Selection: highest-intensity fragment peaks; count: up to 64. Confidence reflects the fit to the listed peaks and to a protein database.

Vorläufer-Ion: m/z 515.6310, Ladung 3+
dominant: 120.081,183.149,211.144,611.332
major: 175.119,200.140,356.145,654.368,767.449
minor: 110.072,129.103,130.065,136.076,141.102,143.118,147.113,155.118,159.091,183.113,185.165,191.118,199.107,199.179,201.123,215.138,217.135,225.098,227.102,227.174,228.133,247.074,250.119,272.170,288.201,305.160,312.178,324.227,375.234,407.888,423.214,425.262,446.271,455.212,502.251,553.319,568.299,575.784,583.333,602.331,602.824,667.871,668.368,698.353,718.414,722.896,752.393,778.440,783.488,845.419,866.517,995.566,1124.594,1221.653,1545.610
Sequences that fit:
#1 LPIPEEVLTQLHR	very strong
Elemental formula: C70H117N19O20 | Theoretical neutral mass: 1543.8722 Da | Precursor error: -0.7 ppm | Share of listed intensity explained: 58% | Cleavages seen: 11 of 12 | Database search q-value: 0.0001 | Protein: Uncharacterized protein (PSYICH_LOCUS5743, A0A9P0GD31) | Protein's organism: Psylliodes chrysocephalus | Order taken from the database: L1-P2
Ions assigned:
ion	m/z
Imm-H	110.072
y1	175.119
a2	183.149
PE-CO internal	199.107
b2	211.144
LT internal	215.138
PE internal	227.102
y2	312.178
b3	324.227
PEE internal	356.145
y10^3+	407.888
y3	425.262
PEEV internal	455.212
y4	553.319
PEEVL internal	568.299
y10-H2O^2+	602.331
y10-NH3^2+	602.824
y10^2+	611.332
y5	654.368
y11^2+	667.871
y11^2+ 13C	668.368
y6	767.449
b7	778.440
y7	866.517
y8	995.566
y9	1124.594
y10	1221.653

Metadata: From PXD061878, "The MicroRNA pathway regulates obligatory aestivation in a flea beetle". The sample was prepared from Psylliodes chrysocephalus. Experimental condition: material: whole body, adult females (pool of 4). Proteins were proteolysed with trypsin. Instrument: Q Exactive, HCD.